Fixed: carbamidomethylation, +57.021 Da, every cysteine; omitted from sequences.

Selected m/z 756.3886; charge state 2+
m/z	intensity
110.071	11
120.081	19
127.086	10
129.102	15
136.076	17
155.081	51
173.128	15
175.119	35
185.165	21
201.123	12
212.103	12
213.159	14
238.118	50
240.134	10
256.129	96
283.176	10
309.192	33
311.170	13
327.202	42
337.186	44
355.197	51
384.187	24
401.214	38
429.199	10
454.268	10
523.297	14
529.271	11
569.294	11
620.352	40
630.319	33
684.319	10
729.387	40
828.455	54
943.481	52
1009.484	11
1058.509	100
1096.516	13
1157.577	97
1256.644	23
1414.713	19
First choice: PGTVVDDVVTQPER
Est. probability: 99%
Formula: C64H106N18O24 | Share of listed intensity explained: 79% | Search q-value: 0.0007 | Taxon: Spodoptera frugiperda | Measured neutral mass: 1510.763 Da
Labelled peaks:
127.086: a2+
155.081: b2+
173.128: internal-TV-CO
175.119: y1+
201.123: internal-TV
238.118: b3-H2O+
256.129: b3+
327.202: a4+
337.186: b4-H2O+
355.197: b4+
384.187: y3-NH3+
401.214: y3+
429.199: internal-VVDD
454.268: b5+
529.271: y4+
569.294: b6+
630.319: y5+
684.319: b7+
729.387: y6+
828.455: y7+
943.481: y8+
1058.509: y9+
1157.577: y10+
1256.644: y11+
1414.713: y13+

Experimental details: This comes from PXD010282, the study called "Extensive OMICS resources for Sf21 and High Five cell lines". The study covers Spodoptera frugiperda and Trichoplusia ni. Protease used: trypsin. Fragment peaks have been charge-reduced to 1+ wherever their charge could be determined.